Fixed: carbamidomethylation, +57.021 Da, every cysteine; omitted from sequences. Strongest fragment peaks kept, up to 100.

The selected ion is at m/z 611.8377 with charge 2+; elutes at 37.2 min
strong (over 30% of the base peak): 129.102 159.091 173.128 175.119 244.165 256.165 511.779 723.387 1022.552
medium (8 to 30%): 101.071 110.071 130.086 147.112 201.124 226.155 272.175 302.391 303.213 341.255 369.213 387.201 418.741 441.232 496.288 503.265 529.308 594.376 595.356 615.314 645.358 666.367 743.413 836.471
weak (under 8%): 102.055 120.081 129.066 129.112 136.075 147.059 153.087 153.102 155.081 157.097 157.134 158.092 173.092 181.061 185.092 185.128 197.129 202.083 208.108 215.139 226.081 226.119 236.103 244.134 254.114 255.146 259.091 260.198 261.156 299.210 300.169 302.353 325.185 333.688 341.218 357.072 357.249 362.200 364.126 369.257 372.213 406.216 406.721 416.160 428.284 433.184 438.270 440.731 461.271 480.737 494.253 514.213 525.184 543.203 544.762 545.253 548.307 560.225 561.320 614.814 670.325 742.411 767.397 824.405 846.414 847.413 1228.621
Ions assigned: {"175.119": "y1 +R", "303.213": "y2 +K", "529.308": "y4 +PE", "666.367": "y5 +H", "333.688": "y5²⁺", "723.387": "y6 +G", "362.200": "y6²⁺", "836.471": "y7 +L", "418.741": "y7²⁺", "1022.552": "y8 +W", "511.779": "y8²⁺", "561.320": "y9²⁺ +V", "201.124": "b2 +TV", "387.201": "b3 +W", "158.092": "y1-NH3", "503.265": "y8-NH3²⁺", "173.128": "a2", "494.253": "int(WLGH)", "102.055": "E immonium", "110.071": "H immonium", "129.112": "R immonium", "159.091": "W immonium"}
Best hit: TVWLGHPEKR
Estimated confidence: 99%
PTMs: none
Molecular formula: C56H87N17O14
Monoisotopic mass: 1221.6618 Da
Precursor mass error: -0.8 ppm
Intensity explained: 40%
Backbone bonds with an ion: 8 of 9
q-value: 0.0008
Residues whose order the peaks leave open: P7-E8

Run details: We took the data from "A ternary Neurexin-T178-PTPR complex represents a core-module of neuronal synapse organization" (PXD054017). Species in the dataset: Mus musculus and Rattus norvegicus. Conditions of this sample: material: brain membrane fraction; treatment: none (input membranes); method: Q Exactive HF-X, HCD top25. Digestion protease: trypsin. Precursors were fragmented using HCD.